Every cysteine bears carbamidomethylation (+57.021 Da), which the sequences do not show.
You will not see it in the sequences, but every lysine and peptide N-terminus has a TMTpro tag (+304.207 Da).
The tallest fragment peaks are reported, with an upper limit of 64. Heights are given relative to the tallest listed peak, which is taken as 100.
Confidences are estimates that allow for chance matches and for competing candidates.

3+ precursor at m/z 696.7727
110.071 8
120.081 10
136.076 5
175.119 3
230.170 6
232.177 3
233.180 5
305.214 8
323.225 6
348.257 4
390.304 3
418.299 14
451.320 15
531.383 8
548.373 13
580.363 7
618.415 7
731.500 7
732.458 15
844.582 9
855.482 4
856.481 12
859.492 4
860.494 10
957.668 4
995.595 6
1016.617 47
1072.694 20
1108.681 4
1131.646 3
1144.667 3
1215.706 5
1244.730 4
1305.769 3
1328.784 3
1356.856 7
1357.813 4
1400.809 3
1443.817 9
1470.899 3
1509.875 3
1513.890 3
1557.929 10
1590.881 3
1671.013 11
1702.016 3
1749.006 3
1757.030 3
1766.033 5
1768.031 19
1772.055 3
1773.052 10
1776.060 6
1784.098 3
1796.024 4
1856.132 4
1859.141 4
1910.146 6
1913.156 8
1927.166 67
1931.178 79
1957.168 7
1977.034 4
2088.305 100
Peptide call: LLSLLLDQRPSPK (prob. 99%)
Elemental formula: C83[13C]14H168N20[15N]4O25
Calculated monoisotopic mass: 2087.2964 Da
Cleavages seen: 10 of 12
Protein's organism: Rattus norvegicus
Order not shown by the fragments: Q8-R9, P10-S11
Fragment ions:
305.214  whole tag
390.304  a1
418.299  b1
451.320  y1
531.383  b2
548.373  y2
618.415  b3
731.500  b4
732.458  y4
844.582  b5
957.668  b6
1016.617  y6
1072.694  b7
1131.646  y7
1244.730  y8
1356.856  b9
1357.813  y9
1470.899  y10
1557.929  y11
1671.013  y12
2088.305  precursor

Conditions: Sample from Rattus norvegicus. Experimental condition: material: hippocampus; time: aged (70 weeks old at start); tmt mix: ethanol gavage and water gavage rats; fraction: 10. The digest was prepared with trypsin. Run on Q Exactive HF.